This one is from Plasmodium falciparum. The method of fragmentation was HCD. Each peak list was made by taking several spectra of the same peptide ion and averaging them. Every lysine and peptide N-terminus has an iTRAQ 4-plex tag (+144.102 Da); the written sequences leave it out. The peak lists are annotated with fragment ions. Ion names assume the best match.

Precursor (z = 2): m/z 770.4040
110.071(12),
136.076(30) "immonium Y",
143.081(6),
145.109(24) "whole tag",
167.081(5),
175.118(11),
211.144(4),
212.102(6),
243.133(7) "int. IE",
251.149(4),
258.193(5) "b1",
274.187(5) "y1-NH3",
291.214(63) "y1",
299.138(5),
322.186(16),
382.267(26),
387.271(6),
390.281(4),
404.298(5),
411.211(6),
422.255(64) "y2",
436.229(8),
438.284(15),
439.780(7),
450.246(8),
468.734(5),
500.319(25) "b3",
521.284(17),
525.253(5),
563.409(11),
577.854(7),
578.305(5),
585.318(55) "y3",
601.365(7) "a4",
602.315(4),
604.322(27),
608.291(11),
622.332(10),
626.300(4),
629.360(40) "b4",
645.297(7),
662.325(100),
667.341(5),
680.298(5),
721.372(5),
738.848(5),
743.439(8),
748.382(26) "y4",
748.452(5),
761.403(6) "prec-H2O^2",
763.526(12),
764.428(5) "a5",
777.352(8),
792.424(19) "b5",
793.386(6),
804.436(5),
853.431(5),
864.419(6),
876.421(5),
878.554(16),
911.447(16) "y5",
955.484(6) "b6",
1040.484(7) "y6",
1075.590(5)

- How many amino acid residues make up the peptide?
  Residue count: 9.

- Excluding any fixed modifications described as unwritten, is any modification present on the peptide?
  No, none.

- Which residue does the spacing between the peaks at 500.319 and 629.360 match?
  gap=129.041; residue=glutamate (E); residue mass=129.043

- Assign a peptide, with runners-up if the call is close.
  LIEEYYYMK
Probability: 0.99

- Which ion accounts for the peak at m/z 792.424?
  What appears at m/z 792.424 is b5, namely the first 5 residues (LIEEY), charge 1+.

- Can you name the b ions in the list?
  b1, b3, b4, b5 and b6.

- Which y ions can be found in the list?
  y1, y2, y3, y4, y5 and y6.